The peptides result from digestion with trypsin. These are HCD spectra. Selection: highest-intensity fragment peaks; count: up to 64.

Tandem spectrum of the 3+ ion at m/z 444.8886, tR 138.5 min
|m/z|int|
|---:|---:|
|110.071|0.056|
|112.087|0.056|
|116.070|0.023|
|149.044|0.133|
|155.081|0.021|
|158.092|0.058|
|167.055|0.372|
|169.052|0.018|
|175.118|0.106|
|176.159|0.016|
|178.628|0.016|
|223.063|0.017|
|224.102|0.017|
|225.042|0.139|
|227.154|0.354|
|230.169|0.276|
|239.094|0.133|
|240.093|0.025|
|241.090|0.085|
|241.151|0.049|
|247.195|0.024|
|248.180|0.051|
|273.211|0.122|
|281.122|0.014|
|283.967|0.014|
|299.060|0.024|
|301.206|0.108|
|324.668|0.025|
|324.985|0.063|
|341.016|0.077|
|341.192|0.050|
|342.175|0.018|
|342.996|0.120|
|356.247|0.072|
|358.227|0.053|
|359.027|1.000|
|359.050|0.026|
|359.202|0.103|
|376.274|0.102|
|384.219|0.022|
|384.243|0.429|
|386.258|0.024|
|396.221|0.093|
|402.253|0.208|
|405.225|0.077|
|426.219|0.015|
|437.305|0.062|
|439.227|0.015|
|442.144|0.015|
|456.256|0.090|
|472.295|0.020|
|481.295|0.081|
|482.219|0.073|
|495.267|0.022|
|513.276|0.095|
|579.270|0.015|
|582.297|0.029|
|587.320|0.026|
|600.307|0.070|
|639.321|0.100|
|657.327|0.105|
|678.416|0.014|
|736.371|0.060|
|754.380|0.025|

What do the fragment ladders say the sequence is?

In neutral form, the 3+ precursor at m/z 444.8886 has a mass of 1331.644 Da.

Start at 19.018 (water plus a proton) and follow the y series from the C-terminus:
y1 175.118: +156.100 = R
y3 359.202: +184.084 = a gap that may be P + S (this step gives no order)
y4 456.256: +97.054 = P
y5 513.276: +57.020 = G
y6 600.307: +87.031 = S
y7 657.327: +57.020 = G
y8 754.380: +97.053 = P
From: last y ion; to: whole peptide (MH+); difference: 578.27 = a gap that this step does not resolve

Take a proton (1.007) as the start and read the b series from the N-terminus:
b1 301.206: +300.199 = A with the terminal +229.16
b2 482.219: +181.013 = T(+79.97)
b3 579.270: +97.051 = P

These singly charged ions give only part of the sequence: (tmt)-AT(ph)PPGSGP{184.084}R.

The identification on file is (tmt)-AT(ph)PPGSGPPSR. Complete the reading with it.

184.084 Da is PS, whose residues add up to 184.085.
Total: 1331.644 Da calculated, 1331.644 Da from the precursor.

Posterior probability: 99%
Ion assignments:
m/z 384.243: b2-H3PO4
m/z 230.169: tag ion
m/z 273.211: a1
m/z 301.206: b1
m/z 175.118: y1
m/z 657.327: y7
m/z 359.202: y3
m/z 639.321: y7-H2O
m/z 513.276: y5
m/z 456.256: y4
m/z 481.295: b3-H3PO4
m/z 482.219: b2
m/z 600.307: y6
m/z 736.371: y8-H2O
m/z 158.092: y1-NH3
m/z 112.087: immonium R-NH3
m/z 341.192: y3-H2O
m/z 582.297: y6-H2O
m/z 754.380: y8
m/z 495.267: y5-H2O
m/z 342.175: y3-NH3
m/z 439.227: y4-NH3
m/z 579.270: b3
m/z 426.219: y9++